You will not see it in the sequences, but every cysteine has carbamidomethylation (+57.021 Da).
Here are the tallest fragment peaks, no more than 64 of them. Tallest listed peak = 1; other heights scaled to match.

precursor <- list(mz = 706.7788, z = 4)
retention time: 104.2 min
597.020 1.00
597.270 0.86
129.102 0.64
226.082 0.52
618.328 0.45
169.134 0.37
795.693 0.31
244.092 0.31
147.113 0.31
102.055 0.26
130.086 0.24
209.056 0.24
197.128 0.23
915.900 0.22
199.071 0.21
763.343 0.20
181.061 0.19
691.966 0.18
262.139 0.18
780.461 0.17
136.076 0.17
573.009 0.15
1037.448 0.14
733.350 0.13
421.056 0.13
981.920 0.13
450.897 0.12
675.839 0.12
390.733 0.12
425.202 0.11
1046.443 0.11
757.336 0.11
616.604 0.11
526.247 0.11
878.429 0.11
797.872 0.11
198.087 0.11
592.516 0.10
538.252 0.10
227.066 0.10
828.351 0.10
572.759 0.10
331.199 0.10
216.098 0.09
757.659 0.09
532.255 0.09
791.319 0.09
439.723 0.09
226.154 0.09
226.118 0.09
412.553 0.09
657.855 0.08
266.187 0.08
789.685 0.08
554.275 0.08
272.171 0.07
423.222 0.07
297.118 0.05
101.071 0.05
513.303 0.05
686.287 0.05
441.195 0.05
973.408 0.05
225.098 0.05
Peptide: ENPPVEDS(ph)S(ph)DEDDKRNQGNLYDK
Assignment confidence: probable, 90%
Molecular formula: C108H168N32O53P2
Precursor mass error: -1.7 ppm
Bond coverage: 9 of 22
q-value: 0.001
Protein match: Dolichyl-diphosphooligosaccharide--protein glycosyltransferase subunit STT3B (STT3B, Q8TCJ2)
Protein's organism: Homo sapiens
Observed mass: 2823.086 Da
Residues the ladder does not order: E1-N2, P3-D10, R15-L20
Fragment annotation:
y1+ +K 147.11
y2+ +D 262.14
y3+ +Y 425.20
y9++ 554.28
y10++ +K 618.33
y10+++ 412.55
y11++ +D 675.84
y11+++ 450.90
y12++ +D 733.35
y13++ +E 797.87
y13+++ 532.26
b2+ +EN 244.09
y1-H2O+ 129.10
y1-NH3+ 130.09
y16-H3PO4++ 973.41
b2-H2O+ 226.08
b2-NH3+ 227.07
a1+ 102.06
a2+ 216.10
PPVE internal 423.22
PVED internal 441.20
PPVED internal 538.25
immonium Q 101.07
immonium Y 136.08

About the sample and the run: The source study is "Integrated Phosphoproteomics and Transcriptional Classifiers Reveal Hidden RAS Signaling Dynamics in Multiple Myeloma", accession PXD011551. The sample was sourced from Homo sapiens. Sample conditions: health: multiple myeloma; strain: AMO-1; extract: phosphopeptide enrichment (Fe3+-IMAC). Proteolysis was carried out with trypsin. Tandem mass spectra were obtained on Q Exactive Plus by means of HCD fragmentation.